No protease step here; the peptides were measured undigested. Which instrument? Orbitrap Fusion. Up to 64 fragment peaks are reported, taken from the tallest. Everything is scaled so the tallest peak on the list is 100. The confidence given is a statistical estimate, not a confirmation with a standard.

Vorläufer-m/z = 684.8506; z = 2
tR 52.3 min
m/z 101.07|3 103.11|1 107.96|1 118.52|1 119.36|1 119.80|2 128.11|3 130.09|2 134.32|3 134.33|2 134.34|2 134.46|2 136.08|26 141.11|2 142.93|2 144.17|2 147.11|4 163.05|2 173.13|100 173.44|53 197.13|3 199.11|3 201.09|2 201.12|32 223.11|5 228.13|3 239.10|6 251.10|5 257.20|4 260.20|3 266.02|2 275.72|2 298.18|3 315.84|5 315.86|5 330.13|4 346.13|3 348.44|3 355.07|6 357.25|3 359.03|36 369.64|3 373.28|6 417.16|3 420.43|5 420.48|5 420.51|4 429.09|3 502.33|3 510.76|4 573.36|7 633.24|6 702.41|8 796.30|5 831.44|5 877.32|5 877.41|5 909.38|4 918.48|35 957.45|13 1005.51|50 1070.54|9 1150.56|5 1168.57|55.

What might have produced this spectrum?
1. TVYSSEEAELLK [0.99]

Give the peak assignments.
130.09 -> y1-NH3, 136.08 -> immonium Y, 147.11 -> y1, 173.13 -> a2, 201.09 -> internal EA, 201.12 -> b2, 223.11 -> internal YS-CO, 251.10 -> internal YS, 260.20 -> y2, 330.13 -> internal EEA, 346.13 -> internal SEE, 373.28 -> y3, 417.16 -> internal SEEA, 502.33 -> y4, 573.36 -> y5, 702.41 -> y6, 831.44 -> y7, 918.48 -> y8, 1005.51 -> y9, 1150.56 -> y10-H2O, 1168.57 -> y10

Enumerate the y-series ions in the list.
y1, y2, y3, y4, y5, y6, y7, y8, y9 and y10.

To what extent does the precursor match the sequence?
Theory gives m/z 684.8483; the error is then +3.4 ppm.

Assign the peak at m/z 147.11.
You are looking at y1 at m/z 147.11, which corresponds to the last residue (K), charge 1+.

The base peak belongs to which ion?
m/z: 173.13 | Ion: a2 | Description: the first 2 residues (TV), charge 1+, minus CO